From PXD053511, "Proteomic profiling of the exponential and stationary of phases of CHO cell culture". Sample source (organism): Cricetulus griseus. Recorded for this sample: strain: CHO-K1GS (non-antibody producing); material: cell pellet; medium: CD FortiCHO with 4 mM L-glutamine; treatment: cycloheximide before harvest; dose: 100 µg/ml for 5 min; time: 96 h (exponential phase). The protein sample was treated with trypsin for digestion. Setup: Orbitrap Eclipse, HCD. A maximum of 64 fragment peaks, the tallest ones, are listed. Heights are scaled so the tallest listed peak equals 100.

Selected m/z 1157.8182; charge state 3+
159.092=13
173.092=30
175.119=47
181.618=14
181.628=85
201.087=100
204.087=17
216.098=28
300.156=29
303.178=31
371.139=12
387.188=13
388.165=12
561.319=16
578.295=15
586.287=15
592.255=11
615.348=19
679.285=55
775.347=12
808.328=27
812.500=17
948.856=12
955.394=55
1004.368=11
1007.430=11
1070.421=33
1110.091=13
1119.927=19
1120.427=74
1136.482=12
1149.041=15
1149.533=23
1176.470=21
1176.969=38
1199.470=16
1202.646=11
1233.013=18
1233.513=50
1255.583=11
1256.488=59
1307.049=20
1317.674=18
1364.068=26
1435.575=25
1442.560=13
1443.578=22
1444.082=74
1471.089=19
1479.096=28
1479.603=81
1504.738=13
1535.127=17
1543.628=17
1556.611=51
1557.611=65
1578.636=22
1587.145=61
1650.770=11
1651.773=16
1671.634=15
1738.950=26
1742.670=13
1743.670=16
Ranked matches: no peptide assigned
Precursor neutral mass: 3470.433 Da